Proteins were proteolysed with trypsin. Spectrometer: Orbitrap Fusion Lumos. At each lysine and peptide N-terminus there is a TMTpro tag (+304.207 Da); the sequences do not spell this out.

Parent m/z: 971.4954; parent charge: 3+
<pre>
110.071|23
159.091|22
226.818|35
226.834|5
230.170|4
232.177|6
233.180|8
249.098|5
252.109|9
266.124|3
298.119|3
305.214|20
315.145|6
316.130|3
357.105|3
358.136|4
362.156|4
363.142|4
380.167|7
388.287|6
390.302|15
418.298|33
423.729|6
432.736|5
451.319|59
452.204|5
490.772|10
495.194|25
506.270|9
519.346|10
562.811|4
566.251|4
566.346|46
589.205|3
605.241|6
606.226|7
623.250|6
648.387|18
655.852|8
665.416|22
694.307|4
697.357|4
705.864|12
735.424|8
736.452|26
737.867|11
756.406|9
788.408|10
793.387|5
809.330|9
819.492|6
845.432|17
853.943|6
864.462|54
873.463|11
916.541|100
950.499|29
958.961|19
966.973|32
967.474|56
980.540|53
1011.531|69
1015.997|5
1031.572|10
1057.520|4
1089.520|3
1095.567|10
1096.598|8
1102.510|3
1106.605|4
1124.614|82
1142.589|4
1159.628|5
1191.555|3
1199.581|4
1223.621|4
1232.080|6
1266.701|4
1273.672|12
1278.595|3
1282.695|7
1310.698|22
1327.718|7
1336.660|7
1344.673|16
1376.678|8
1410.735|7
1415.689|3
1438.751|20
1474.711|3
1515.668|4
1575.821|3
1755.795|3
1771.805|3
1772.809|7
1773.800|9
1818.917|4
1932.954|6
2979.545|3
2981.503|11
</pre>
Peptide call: ITESEFLWQHNQDPM[Oxidation]AVDK (confident)
Molecular formula: C117[13C]14H200N28[15N]4O40S
Explained intensity: 73%
Observed mass: 2911.464 Da
Order not fixed by the main ion series: P14-M15
Interpreted peaks:
451.319: y1
566.346: y2
665.416: y3
736.452: y4
980.540: y6
490.772: y6(2+)
1095.567: y7
1223.621: y8
737.867: y10(2+)
418.298: b1
519.346: b2
648.387: b3
735.424: b4
864.462: b5
1011.531: b6
1124.614: b7
1310.698: b8
1438.751: b9
1575.821: b10
788.408: b10(2+)
845.432: b11(2+)
1932.954: b13
966.973: b13(2+)
819.492: y5-CH4SO
916.541: y6-CH4SO
1031.572: y7-CH4SO
1159.628: y8-CH4SO
1273.672: y9-CH4SO
1410.735: y10-CH4SO
705.864: y10-CH4SO(2+)
793.387: y11-NH3(2+)
1106.605: b7-H2O
390.302: a1
1282.695: a8
252.109: int(HN)
266.124: int(QH)
315.145: int(WQ)
316.130: int(PM[Oxidation]A)
358.136: int(NQD)
380.167: int(QHN)
452.204: int(WQH)
495.194: int(HNQD)
110.071: imm(H)
159.091: imm(W)
305.214: tag ion
967.474: b13(2+) 13C